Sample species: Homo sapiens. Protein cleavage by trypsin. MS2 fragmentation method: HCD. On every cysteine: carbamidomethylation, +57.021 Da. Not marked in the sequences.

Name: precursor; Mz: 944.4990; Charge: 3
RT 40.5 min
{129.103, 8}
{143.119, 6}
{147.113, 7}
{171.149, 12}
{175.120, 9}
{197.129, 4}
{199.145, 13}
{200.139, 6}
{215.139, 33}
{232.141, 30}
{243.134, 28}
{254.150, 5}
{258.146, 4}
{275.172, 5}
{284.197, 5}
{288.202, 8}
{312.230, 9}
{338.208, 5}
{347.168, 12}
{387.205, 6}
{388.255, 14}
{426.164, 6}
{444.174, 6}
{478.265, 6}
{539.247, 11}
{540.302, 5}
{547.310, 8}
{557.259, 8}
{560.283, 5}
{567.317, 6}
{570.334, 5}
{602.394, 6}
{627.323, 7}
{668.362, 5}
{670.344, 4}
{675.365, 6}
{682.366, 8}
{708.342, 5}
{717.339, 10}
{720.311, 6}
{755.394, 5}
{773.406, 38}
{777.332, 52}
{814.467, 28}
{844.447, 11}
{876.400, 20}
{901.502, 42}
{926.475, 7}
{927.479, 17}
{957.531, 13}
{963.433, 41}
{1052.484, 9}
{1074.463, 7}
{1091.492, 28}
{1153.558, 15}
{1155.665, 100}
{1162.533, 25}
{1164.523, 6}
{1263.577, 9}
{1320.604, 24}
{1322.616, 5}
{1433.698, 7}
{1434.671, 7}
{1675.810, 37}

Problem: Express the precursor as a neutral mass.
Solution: (m/z − 1.00728) × 3 = 2830.475 Da.

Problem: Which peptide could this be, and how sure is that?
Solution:
1) SLARELSGTIKEILGTAQSVGCNVDGR (prob. 99%)

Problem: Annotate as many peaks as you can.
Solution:
ion	m/z
y(1)	175.12
y(2)	232.14
y(3)	347.17
y(5)	560.28
y(6)	720.31
y(7)	777.33
y(8)	876.40
y(9)	963.43
y(10)	1091.49
y(11)	1162.53
y(12)	1263.58
y(13)	1320.60
y(14)^2	717.34
y(16)	1675.81
y(10)-17	1074.46
y(14)-18^2	708.34
b(3)-18	254.15
int LSG	258.15
int ILG	284.20

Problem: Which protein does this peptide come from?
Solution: Large ribosomal subunit protein uL11 (RPL12, P30050), residues 120 to 146.

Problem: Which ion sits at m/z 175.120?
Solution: The signal at m/z 175.120 corresponds to y(1), namely the last residue (R), charge 1+.

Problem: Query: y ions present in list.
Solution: y1, y2, y3, y5, y6, y7, y8, y9, y10, y11, y12, y13, y14 and y16.